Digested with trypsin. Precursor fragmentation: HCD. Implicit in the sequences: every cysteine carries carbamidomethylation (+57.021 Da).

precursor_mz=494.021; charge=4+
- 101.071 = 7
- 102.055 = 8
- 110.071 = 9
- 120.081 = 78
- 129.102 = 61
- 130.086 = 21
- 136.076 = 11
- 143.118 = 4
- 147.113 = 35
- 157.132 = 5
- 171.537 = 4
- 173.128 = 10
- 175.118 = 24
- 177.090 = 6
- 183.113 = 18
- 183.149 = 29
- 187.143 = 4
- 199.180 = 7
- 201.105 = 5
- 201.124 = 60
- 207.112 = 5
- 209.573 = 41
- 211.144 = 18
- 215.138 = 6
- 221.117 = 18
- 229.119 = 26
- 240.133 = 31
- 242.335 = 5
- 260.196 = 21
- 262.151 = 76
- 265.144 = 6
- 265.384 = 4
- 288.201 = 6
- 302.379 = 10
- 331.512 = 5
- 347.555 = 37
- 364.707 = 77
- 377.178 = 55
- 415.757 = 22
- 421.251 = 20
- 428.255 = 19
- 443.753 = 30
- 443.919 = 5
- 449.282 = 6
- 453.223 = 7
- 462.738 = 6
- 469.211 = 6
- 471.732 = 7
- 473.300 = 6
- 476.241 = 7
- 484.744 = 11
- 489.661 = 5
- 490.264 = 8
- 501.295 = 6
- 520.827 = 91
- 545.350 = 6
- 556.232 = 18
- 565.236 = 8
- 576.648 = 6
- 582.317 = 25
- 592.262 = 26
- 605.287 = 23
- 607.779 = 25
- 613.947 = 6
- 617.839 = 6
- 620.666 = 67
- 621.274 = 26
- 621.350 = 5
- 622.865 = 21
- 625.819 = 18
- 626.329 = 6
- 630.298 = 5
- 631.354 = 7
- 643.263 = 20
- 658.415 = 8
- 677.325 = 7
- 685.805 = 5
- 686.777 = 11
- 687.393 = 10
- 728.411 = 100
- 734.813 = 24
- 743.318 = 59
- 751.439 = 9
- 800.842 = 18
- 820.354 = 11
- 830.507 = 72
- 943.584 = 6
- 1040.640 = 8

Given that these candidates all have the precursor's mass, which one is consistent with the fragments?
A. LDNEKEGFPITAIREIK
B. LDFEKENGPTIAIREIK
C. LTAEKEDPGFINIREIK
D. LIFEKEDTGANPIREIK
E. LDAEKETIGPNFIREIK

Select A (LDNEKEGFPITAIREIK). Matched b and y ions per candidate: 17 for A, 11 for B, 6 for C, 5 for D and 7 for E.

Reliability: high
Assignments: imm E (102.055); imm F (120.081); y1-H2O (129.102); y1-NH3 (130.086); y1 (147.113); a2 (201.124); b2 (229.119); y2 (260.196); y9+++ (347.555); y7++ (415.757); y13+++ (501.295); y9++ (520.827); y4 (545.350); y15+++ (582.317); y16+++ (620.666); y11++ (622.865); y5 (658.415); y12++ (687.393); y13++ (751.439); y7 (830.507); y8 (943.584); y9 (1040.640)